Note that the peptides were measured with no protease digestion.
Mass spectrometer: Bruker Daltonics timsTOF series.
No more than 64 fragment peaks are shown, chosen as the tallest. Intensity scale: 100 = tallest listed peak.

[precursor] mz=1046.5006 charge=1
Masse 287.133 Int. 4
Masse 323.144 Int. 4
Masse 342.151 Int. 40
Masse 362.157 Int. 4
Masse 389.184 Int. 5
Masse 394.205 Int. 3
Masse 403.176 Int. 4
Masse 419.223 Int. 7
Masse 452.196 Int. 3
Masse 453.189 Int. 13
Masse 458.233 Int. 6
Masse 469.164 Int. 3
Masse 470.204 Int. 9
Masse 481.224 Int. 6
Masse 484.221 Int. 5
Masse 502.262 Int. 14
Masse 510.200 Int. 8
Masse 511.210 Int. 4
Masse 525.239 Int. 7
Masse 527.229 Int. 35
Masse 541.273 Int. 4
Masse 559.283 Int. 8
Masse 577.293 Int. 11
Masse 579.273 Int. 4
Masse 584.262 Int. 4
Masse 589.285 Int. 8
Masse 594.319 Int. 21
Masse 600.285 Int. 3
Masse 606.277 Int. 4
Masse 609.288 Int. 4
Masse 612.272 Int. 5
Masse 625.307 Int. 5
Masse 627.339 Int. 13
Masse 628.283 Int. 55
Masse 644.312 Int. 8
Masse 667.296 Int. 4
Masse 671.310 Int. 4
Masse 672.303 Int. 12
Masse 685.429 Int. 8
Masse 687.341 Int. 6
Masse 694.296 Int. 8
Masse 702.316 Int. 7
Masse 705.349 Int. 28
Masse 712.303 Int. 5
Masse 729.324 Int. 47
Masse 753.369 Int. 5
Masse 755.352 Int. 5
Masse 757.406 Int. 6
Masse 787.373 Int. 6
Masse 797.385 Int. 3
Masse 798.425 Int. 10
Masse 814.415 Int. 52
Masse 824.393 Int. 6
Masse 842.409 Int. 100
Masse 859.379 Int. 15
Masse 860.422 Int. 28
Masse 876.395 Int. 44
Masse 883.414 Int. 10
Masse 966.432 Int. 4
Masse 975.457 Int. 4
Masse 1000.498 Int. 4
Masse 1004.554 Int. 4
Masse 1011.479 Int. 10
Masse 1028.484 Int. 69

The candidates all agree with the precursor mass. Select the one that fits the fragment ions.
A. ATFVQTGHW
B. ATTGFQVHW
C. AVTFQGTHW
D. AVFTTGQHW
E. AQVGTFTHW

(D)

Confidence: very strong, 99%
Fragment assignments: y2 = 342.151; y3 = 470.204; y4 = 527.229; y5 = 628.283; y6 = 729.324; y7 = 876.395; y8 = 975.457; b4 = 419.223; b6 = 577.293; b7 = 705.349; b8 = 842.409; y3-18 = 452.196; y4-17 = 510.200; y6-17 = 712.303; y7-17 = 859.379; b5-18 = 502.262; b6-18 = 559.283; b7-18 = 687.341; b8-18 = 824.393; a8 = 814.415; precursor-18 = 1028.484; TGQ internal = 287.133; GQH internal = 323.144; y4-17 M+1 = 511.210